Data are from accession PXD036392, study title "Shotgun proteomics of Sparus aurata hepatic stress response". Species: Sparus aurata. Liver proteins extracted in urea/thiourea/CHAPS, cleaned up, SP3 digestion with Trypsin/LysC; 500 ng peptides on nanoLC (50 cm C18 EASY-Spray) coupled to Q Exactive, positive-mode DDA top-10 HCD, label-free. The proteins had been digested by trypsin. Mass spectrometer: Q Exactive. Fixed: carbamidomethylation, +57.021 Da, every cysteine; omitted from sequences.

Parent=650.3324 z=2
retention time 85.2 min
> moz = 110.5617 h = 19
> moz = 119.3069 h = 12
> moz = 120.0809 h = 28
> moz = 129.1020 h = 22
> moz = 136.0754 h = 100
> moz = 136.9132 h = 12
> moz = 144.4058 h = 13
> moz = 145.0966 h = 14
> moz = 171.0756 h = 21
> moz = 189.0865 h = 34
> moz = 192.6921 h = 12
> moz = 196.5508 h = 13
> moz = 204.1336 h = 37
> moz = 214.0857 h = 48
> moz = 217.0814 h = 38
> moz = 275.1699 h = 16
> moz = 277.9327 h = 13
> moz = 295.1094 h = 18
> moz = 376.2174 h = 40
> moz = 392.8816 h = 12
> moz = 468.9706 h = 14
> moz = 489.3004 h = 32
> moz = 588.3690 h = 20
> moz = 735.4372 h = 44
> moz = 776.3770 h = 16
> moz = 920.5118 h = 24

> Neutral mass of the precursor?
Using (m/z − 1.00728) × 2, the mass is 1298.650 Da.

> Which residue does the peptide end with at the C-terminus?
Lysine, symbol K.

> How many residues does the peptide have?
12 residues.

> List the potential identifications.
TDYGQFVLTAGK [confident]

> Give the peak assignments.
* 204.13 = y2+
* 275.17 = y3+
* 376.22 = y4+
* 489.30 = y5+
* 588.37 = y6+
* 735.44 = y7+
* 920.51 = y9+
* 217.08 = b2+
* 129.10 = y1-H2O+
* 189.09 = a2+
* 120.08 = imm(F)
* 136.08 = imm(Y)